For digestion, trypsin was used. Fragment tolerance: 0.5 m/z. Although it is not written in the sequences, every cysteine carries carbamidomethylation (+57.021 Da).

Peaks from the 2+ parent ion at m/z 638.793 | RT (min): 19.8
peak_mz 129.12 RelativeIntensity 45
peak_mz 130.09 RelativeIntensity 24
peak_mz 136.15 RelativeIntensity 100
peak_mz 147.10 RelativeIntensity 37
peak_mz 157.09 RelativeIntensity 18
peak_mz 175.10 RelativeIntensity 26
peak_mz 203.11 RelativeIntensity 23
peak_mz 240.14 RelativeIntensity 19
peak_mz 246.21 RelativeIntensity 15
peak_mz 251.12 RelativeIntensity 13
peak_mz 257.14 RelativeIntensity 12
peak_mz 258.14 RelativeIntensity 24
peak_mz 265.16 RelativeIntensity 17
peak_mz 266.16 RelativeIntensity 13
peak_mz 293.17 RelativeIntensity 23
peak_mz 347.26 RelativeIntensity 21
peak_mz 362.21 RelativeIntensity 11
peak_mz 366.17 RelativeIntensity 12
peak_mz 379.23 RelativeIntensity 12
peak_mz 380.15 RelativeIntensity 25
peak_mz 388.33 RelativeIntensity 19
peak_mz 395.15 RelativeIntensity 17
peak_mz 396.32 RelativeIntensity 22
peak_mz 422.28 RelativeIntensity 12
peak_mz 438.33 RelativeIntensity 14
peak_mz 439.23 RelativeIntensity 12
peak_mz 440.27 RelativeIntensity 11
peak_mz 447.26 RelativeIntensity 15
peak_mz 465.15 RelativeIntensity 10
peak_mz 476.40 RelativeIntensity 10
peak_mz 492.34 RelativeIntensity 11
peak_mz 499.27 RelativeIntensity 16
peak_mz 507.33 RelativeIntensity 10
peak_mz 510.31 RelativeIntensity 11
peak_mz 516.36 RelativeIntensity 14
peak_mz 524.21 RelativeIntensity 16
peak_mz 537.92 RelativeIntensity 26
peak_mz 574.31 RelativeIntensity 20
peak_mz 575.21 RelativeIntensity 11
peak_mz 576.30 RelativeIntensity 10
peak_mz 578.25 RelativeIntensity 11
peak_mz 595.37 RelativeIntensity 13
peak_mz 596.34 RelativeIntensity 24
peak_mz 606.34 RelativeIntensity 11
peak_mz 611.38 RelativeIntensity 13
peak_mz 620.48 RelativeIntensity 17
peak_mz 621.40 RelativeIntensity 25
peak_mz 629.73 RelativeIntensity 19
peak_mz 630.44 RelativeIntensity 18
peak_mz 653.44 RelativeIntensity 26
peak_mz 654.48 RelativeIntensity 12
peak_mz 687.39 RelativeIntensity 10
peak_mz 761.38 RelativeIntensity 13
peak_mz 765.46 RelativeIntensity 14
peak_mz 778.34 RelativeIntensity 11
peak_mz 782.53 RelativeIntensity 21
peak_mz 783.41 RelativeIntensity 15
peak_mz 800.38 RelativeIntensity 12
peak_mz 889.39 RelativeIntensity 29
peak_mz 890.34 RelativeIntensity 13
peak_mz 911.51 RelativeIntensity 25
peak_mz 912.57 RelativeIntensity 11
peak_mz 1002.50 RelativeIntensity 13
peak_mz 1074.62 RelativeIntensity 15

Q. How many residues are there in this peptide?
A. 10 residues long.

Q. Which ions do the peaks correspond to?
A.
136.15	imm Y
129.12	y1-H2O
147.10	y1
889.39	b7
175.10	a2
537.92	y8 2+
653.44	y5
911.51	y7
258.14	y2-NH3
203.11	b2
782.53	y6
629.73	p-H2O 2+
388.33	y3
1074.62	y8
516.36	y4
765.46	y6-NH3
890.34	b7 M+1
1002.50	b8
761.38	b6
595.37	y9 2+
366.17	b3
654.48	y5 M+1
606.34	b5-H2O
912.57	y7 M+1

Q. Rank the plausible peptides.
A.
1) SDYEEHQLQK, 99%

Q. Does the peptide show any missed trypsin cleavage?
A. No, none.

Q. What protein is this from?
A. RNA demethylase ALKBH5 (Alkbh5, Q3TSG4), residues 70 to 79.

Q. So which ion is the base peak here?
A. m/z 136.15 is imm Y: the immonium ion of tyrosine.

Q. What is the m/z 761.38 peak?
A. The peak at m/z 761.38 is the ion b6, which here means the first 6 residues (SDYEEH), charge 1+.